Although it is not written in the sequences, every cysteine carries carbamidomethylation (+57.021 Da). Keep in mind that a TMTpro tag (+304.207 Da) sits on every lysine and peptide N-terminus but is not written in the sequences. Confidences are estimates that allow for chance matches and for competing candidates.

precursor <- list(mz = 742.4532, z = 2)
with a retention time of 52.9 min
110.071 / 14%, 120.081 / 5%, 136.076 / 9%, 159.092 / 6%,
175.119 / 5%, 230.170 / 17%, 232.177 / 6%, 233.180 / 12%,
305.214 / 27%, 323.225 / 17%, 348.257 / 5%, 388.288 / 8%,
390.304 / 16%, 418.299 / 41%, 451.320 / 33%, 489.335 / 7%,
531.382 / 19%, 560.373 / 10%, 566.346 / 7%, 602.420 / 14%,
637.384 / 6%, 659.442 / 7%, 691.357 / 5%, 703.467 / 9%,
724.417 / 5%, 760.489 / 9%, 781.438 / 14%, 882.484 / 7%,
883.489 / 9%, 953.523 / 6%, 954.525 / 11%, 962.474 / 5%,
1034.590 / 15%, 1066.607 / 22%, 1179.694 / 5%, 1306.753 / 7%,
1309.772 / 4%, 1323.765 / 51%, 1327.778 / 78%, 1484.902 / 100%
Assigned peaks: 451.320 y1, 566.346 y2, 637.384 y3, 724.417 y4, 781.438 y5, 882.484 y6, 953.523 y7, 1066.607 y8, 418.299 b1, 531.382 b2, 602.420 b3, 703.467 b4, 760.489 b5, 390.304 a1, 305.214 tag ion
Proposed peptides:
#1 ILATGSADK: 0.99
Mods: only the fixed ones; Formula: C53[13C]14H116N12[15N]4O20; Bonds covered: 8 of 8; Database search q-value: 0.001; Protein's organism: Rattus norvegicus; Residues the ladder does not order: none

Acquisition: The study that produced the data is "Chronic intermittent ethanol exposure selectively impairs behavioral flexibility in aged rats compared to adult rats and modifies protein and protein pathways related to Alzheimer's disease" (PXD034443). Sample source (organism): Rattus norvegicus. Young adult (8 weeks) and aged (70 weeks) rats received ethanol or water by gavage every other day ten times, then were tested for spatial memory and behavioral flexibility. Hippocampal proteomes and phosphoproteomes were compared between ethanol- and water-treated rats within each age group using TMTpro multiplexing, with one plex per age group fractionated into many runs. Recorded for this sample: material: hippocampus; time: aged (70 weeks old at start); tmt mix: ethanol gavage and water gavage rats; fraction: 11. Enzyme used for proteolysis: trypsin. MS/MS acquired on Q Exactive HF.